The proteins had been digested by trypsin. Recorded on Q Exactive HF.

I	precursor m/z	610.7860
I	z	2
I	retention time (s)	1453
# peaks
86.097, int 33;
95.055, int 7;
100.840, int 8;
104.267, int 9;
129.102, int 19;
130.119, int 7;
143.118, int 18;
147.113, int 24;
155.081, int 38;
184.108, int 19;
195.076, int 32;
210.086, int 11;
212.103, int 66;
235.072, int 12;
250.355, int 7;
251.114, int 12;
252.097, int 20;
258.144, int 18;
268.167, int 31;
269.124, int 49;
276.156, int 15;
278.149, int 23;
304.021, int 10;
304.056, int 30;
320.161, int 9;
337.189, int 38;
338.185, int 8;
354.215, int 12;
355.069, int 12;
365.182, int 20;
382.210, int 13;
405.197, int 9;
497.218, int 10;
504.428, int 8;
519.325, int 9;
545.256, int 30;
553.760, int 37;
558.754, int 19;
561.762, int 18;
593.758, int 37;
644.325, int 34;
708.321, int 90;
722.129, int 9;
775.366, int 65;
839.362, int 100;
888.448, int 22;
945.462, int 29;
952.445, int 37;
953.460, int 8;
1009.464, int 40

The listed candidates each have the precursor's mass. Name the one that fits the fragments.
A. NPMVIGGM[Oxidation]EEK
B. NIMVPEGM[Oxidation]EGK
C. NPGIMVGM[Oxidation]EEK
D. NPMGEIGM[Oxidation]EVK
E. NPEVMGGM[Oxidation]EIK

Answer: C

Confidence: 99%
Explained peaks:
86.10 → imm L/I
129.10 → y1-H2O
147.11 → y1
155.08 → int. PG
184.11 → a2
195.08 → b2-NH3
212.10 → b2
251.11 → b3-H2O
252.10 → b3-NH3
258.14 → y2-H2O
268.17 → int. PGI
269.12 → b3
276.16 → y2
354.22 → a4
365.18 → b4-NH3
382.21 → b4
405.20 → y3
545.26 → y10-NH3 2+
553.76 → y10 2+
644.33 → y6-CH4SO
708.32 → y6
775.37 → y7-CH4SO
839.36 → y7
888.45 → y8-CH4SO
952.45 → y8
1009.46 → y9